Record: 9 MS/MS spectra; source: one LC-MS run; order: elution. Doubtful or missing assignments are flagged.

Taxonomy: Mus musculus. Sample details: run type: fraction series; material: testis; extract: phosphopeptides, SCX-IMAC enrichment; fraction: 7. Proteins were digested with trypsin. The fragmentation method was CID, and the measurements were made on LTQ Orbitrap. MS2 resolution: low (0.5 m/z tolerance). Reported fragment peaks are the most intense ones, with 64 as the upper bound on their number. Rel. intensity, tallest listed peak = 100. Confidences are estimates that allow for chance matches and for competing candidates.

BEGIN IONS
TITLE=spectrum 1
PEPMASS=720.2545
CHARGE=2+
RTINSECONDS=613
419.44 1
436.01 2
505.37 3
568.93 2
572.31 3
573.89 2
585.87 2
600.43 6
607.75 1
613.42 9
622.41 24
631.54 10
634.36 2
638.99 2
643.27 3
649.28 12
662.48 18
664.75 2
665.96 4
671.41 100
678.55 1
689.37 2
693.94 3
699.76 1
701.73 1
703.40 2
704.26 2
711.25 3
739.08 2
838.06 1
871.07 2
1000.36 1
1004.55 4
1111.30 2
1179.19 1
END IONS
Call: GPREES[+79.9663]TS[+79.9663]C[+57.0215]TR
Confidence: moderate, 65%
Lower-ranked matches: GPREEST[+79.9663]S[+79.9663]C[+57.0215]TR (very low, 10%); GPREES[+79.9663]TSC[+57.0215]T[+79.9663]R (very low, 10%); GPREES[+79.9663]T[+79.9663]SC[+57.0215]TR (very low, 10%)
Localization is not certain.
Interpreted peaks (top candidate): p-H3PO4 2+ = 671.41, y5 = 704.26, p-H2O 2+ = 711.25

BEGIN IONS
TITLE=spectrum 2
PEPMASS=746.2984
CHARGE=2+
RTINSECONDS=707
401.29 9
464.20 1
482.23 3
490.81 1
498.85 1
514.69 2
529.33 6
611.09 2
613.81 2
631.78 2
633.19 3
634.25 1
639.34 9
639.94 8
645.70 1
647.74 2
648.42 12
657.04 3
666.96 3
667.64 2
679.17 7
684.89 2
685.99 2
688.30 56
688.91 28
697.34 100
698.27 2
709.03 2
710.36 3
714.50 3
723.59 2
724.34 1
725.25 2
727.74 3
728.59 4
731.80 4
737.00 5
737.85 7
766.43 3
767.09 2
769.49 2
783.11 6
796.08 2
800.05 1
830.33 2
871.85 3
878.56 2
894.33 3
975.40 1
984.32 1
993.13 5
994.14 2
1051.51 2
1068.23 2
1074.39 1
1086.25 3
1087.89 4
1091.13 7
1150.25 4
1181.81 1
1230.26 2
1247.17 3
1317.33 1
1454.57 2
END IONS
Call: VKNS[+79.9663]AESS[+79.9663]QPER
Confidence: high, 90%
Modified residues: phosphorylation on S4 and phosphorylation on S8 | Elemental formula: C53H92N18O28P2 | Bonds covered: 5 of 11
Interpreted peaks: y3 = 401.29, b5-H3PO4 = 482.23, y4 = 529.33, y5-NH3 = 679.17, p-H3PO4 2+ = 697.34, b6 = 709.03, y6 = 783.11, b7 = 796.08, y7-H2O = 894.33, b9-H3PO4 = 993.13, b9-H3PO4 13C = 994.14, b9 = 1091.13, y9 = 1150.25

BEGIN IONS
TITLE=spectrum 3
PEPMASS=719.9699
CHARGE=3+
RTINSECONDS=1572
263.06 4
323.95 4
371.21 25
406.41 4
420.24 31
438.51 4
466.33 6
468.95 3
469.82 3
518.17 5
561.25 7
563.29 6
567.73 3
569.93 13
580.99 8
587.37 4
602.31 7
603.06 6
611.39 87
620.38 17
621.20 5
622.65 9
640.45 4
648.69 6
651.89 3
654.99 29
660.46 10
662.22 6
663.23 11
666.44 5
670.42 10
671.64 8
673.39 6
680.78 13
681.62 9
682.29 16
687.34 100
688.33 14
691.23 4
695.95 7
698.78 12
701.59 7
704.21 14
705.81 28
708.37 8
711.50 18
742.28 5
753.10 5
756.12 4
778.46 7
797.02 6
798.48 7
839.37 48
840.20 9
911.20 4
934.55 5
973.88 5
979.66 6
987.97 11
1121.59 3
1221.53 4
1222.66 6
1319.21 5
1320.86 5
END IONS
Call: S[+79.9663]PPREGSQGELTPANSQS[+79.9663]R
Confidence: low, 45%
Lower-ranked matches: S[+79.9663]PPREGSQGELTPANS[+79.9663]QSR (low, 40%); something unlisted (very low, 15%)
Localization is not certain.
Interpreted peaks (top candidate): y7-H3PO4 2+ = 371.21, b4-H3PO4 or y7 2+ = 420.24, b4 = 518.17, b12-H3PO4 2+ = 611.39, y11 2+ = 620.38, b12 2+ = 660.46, p-H3PO4 3+ = 687.34, b6 = 704.21, y6 = 742.28, y7 = 839.37, y7 13C = 840.20

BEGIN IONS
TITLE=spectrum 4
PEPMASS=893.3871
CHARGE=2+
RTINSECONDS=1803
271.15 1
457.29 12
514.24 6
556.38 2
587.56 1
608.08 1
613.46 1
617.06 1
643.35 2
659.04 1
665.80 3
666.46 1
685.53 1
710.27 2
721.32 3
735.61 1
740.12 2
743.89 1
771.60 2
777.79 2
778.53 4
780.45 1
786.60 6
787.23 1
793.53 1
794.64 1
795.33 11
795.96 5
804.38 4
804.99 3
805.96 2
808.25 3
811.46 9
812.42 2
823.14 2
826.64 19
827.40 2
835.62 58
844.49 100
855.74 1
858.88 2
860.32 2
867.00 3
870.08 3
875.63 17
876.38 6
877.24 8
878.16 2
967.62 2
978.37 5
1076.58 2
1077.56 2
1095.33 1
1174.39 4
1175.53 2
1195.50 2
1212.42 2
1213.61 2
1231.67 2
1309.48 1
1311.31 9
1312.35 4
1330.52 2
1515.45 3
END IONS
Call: RNSSS[+79.9663]PVS[+79.9663]PASVPGQR
Confidence: moderate, 75%
Lower-ranked matches: RNSS[+79.9663]SPVS[+79.9663]PASVPGQR (very low, 15%); RNS[+79.9663]SSPVS[+79.9663]PASVPGQR (very low, 5%)
Localization is not certain.
Interpreted peaks (top candidate): y4 = 457.29, b5-H3PO4 = 514.24, y5 = 556.38, y6 = 643.35, b7-H3PO4 = 710.27, b7 = 808.25, y8 = 811.46, y8 13C = 812.42, p-H3PO4 2+ = 844.49, b8-H3PO4 = 877.24, b8-H3PO4 13C = 878.16, y9 = 978.37, y11-H3PO4 = 1076.58, y11-H3PO4 13C = 1077.56, y11 = 1174.39, y11 13C = 1175.53, b11-H2O = 1212.42, b12-H2O = 1311.31, y13-H3PO4 = 1330.52, y14 = 1515.45

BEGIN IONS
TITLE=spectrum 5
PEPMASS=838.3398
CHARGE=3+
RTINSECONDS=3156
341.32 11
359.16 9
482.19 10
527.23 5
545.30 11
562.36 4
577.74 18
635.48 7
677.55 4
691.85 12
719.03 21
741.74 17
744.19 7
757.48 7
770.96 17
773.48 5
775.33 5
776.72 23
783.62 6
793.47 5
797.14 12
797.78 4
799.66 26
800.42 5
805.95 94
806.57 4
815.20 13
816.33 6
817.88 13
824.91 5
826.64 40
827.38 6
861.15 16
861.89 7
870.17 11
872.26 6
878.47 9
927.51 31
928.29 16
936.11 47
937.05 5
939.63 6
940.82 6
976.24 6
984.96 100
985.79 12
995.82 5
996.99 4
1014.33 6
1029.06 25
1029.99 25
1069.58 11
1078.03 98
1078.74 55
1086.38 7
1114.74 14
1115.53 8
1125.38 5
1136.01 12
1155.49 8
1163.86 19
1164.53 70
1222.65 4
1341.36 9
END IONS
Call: ADGDWDDQEVLDYFS[+79.9663]DKESAK
Confidence: high, 95%
Modified residues: phosphorylation on S15 | Elemental formula: C105H150N25O45P | Bonds covered: 9 of 20
Interpreted peaks: b4 = 359.16, b5-H2O = 527.23, b5 or y5-NH3 = 545.30, y5 = 562.36, y9 2+ = 577.74, y10 2+ = 635.48, y11 2+ = 691.85, y17 3+ = 719.03, y12 2+ = 741.74, b7 = 775.33, y19 3+ = 776.72, b14-H2O 2+ = 826.64, y7-NH3 = 827.38, y14 2+ or b15-H3PO4 2+ = 870.17, y15-H3PO4 2+ = 878.47, y15 2+ or b16-H3PO4 2+ = 927.51, y16-H3PO4 2+ = 936.11, y16 2+ = 984.96, b9-H2O = 1014.33, y17-H3PO4 2+ = 1029.06, y17 2+ = 1078.03, y18-H3PO4 2+ = 1086.38, y19 2+ = 1163.86

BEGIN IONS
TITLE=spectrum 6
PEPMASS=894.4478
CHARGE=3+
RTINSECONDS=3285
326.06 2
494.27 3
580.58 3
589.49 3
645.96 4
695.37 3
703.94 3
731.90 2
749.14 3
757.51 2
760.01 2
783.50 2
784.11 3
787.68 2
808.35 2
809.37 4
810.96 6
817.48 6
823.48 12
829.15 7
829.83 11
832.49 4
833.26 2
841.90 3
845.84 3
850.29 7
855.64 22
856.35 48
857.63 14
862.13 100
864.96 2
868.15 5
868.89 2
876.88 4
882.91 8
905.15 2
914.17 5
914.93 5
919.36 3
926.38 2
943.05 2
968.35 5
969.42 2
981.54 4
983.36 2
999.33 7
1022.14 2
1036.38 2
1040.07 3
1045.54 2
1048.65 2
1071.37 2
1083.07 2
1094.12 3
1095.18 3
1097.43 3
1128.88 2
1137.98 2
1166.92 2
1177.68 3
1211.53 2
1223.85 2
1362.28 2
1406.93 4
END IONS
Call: FSSS[+79.9663]PLRIPGGNIYIS[+79.9663]PLKSPYK
Confidence: low, 55%
Lower-ranked matches: FSS[+79.9663]SPLRIPGGNIYIS[+79.9663]PLKSPYK (very low, 25%); FS[+79.9663]SSPLRIPGGNIYIS[+79.9663]PLKSPYK (very low, 15%)
Localization is not certain.
Interpreted peaks (top candidate): y4 = 494.27, y10-H3PO4 2+ = 589.49, y11-H3PO4 2+ = 645.96, b13 2+ = 703.94, b7-H3PO4 = 757.51, y14-H3PO4 2+ = 760.01, y7 = 832.49, b15 2+ = 841.90, b7 = 855.64, y15 2+ = 857.63, p-H3PO4 3+ = 862.13, y16-H3PO4 2+ = 864.96, y16 2+ = 914.17, b8 = 968.35, b8 13C = 969.42

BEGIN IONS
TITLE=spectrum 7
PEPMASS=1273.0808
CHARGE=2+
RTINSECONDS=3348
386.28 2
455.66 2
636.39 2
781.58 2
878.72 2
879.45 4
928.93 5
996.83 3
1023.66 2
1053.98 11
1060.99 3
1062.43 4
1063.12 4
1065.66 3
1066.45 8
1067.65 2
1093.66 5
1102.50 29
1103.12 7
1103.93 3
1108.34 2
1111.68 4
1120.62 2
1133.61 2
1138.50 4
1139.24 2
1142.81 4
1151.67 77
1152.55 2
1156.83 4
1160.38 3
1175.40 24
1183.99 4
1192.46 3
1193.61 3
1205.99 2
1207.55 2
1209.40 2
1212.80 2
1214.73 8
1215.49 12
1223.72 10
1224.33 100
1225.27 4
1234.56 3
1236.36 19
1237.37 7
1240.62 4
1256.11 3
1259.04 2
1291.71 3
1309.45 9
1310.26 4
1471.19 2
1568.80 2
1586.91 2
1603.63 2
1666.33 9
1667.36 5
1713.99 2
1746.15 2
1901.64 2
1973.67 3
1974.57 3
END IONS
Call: TMIIS[+79.9663]PERLDPFADGGKT[+79.9663]PDPK
Confidence: low, 60%
Lower-ranked matches: T[+79.9663]MIISPERLDPFADGGKT[+79.9663]PDPK (very low, 30%)
Localization is not certain.
Interpreted peaks (top candidate): y8 = 879.45, b20-H3PO4 2+ = 1102.50, b10-H3PO4 = 1138.50, y20 2+ = 1156.83, p-H3PO4 2+ = 1224.33, b10 = 1236.36, b10 13C = 1237.37, y12 = 1309.45, y12 13C = 1310.26, b14-H3PO4 = 1568.80, b14 = 1666.33, b14 13C = 1667.36

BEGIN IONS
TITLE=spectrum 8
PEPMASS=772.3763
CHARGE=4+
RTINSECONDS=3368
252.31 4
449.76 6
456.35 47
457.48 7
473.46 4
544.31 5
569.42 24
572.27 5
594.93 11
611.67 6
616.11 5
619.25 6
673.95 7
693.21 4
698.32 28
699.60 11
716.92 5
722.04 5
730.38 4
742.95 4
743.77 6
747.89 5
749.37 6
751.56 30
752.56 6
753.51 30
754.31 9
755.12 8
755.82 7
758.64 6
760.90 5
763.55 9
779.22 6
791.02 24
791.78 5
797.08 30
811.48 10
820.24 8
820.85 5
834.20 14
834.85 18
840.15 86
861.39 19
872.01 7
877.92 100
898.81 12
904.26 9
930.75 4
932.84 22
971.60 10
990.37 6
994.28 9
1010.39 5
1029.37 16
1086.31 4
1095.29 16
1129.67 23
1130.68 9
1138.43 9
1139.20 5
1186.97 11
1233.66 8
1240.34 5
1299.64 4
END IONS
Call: S[+79.9663]SGGGAATTPRHS[+79.9663]PTLPEPGGLSLELPLAR
Confidence: very low, 20%
Lower-ranked matches: SS[+79.9663]GGGAATTPRHS[+79.9663]PTLPEPGGLSLELPLAR (very low, 10%); SSGGGAATT[+79.9663]PRHS[+79.9663]PTLPEPGGLSLELPLAR (very low, 10%); S[+79.9663]S[+79.9663]GGGAATTPRHSPTLPEPGGLSLELPLAR (very low, 5%); something unlisted (low, 55%)
Localization is not certain.
Interpreted peaks (top candidate): y8 2+ = 449.76, y4 = 456.35, y4 13C = 457.48, y5 = 569.42, y6 = 698.32, b15 2+ = 763.55, b24 3+ = 797.08, y7 = 811.48, b25 3+ = 840.15, b26 3+ = 877.92, y8 = 898.81, b18 2+ or b19-H3PO4 2+ = 932.84, b29 3+ = 971.60, b21-H2O 2+ = 1029.37, b22 2+ = 1095.29, b23-H2O 2+ = 1129.67, b23 2+ = 1138.43

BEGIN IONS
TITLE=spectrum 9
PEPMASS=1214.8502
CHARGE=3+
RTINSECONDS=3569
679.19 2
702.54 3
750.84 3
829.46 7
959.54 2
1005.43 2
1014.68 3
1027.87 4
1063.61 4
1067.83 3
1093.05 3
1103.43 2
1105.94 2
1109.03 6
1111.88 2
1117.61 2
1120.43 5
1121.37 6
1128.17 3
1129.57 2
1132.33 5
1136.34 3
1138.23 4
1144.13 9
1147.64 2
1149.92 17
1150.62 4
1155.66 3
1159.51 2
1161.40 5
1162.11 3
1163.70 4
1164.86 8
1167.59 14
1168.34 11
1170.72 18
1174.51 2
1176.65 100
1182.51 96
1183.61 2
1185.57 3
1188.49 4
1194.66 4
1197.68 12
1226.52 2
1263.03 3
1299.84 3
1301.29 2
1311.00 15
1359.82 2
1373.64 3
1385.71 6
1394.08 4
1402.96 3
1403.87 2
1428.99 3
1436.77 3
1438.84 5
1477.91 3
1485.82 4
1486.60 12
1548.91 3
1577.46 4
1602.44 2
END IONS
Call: TTSTS[+79.9663]NPSS[+79.9663]PAPDWYKDFVTDTDAEVLEHSGK
Confidence: very low, 25%
Lower-ranked matches: TTS[+79.9663]TSNPSS[+79.9663]PAPDWYKDFVTDTDAEVLEHSGK (very low, 15%); T[+79.9663]TSTSNPSS[+79.9663]PAPDWYKDFVTDTDAEVLEHSGK (very low, 10%); TT[+79.9663]STSNPSS[+79.9663]PAPDWYKDFVTDTDAEVLEHSGK (very low, 10%); something unlisted (low, 40%)
Localization is not certain.
Interpreted peaks (top candidate): y11-H2O = 1167.59, p-H3PO4 3+ = 1182.51, y11 = 1185.57, y23 2+ = 1311.00, y24 2+ = 1394.08, y26 2+ = 1486.60